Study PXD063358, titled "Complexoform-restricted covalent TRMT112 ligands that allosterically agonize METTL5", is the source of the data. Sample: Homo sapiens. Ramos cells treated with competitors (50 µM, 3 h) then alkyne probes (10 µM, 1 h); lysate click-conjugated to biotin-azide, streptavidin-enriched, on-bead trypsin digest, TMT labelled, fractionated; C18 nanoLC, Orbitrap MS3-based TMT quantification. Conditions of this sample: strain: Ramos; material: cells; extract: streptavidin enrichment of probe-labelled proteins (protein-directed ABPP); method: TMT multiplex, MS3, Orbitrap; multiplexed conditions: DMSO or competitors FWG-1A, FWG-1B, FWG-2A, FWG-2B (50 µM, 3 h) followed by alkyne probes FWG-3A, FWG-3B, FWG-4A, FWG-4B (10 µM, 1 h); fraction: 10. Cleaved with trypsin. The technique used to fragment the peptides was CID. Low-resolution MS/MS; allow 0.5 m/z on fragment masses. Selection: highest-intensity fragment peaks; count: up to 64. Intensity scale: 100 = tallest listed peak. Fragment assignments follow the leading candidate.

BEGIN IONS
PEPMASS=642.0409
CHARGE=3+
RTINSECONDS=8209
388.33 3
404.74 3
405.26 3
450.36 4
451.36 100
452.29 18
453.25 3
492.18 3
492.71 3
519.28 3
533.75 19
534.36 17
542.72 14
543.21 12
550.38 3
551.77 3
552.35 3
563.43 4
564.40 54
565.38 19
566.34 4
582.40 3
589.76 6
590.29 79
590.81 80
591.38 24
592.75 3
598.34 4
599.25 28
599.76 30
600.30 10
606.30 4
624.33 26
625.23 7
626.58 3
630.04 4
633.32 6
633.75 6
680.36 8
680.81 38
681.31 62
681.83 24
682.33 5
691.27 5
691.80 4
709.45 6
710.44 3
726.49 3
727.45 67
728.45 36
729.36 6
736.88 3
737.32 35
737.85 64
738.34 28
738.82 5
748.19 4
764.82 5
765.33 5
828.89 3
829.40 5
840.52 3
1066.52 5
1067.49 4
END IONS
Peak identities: y1 451.36, y2 564.40, y3 727.45, y4 840.52, b7(2+) 542.72, b8(2+) 599.76, b9(2+) 681.31, b10(2+) 737.85, b7-18(2+) 533.75, b8-18(2+) 590.29, a3 624.33, y1 M+1 452.29, y2 M+1 565.38, y3 M+1 728.45
Top candidate: [TMTpro]-SFIAEMTIYIK[TMTpro]
Assignment confidence: probable
Modifications: a TMTpro tag on the N-terminus and a TMTpro tag on K11
Calculated monoisotopic mass: 1923.1037 Da
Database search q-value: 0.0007
Source protein: ATP-dependent RNA helicase A (DHX9, Q08211)
Residues: 210-220